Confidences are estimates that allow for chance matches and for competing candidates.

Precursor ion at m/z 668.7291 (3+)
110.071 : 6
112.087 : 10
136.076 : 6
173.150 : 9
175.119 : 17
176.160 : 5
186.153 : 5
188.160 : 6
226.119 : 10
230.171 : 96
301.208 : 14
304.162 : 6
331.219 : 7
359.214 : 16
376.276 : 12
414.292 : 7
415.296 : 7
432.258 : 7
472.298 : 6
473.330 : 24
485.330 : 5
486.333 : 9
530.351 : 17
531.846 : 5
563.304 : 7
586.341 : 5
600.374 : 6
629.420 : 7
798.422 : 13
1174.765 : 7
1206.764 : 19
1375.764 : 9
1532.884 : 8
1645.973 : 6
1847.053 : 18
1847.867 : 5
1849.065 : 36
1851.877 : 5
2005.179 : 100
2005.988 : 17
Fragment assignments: {"imm(Y)": 136.076, "whole tag": 230.171, "a1": 331.219, "b1": 359.214, "y1": 376.276, "b2": 472.298, "y2": 473.330, "y5-NH3 2+": 485.330, "y3": 530.351, "b4": 586.341, "y4": 629.420, "b6": 798.422, "y7": 1206.764, "b9": 1375.764, "y11": 1532.884, "y12": 1645.973}
Possible sequences:
* [+229.1629]-ELGGPDYGK[+229.1629]VGPK[+229.1629]	high, 99%
Formula: C83[13C]12H153N18[15N]3O25
Theoretical neutral mass: 2003.1660 Da
Precursor error: -0.3 ppm
Share of listed intensity explained: 44%
Backbone bonds with an ion: 8 of 12
Protein's organism: Homo sapiens
Neutral mass: 2003.165 Da

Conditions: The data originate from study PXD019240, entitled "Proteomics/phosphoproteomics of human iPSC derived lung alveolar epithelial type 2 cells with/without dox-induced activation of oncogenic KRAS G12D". organism=Homo sapiens. Conditions of this sample: strain: iPSC line with NKX2-1 GFP and SFTPC tdTomato reporters; material: iPSC-derived alveolar epithelial type 2 cells; genotype: doxycycline-inducible KRAS G12D in AAVS1; extract: whole proteome; tmt mix: doxycycline vs vehicle. Enzyme: trypsin. The spectra were recorded on Q Exactive HF-X. Processing: isotope clusters collapsed and converted to charge 1; other peaks left as measured.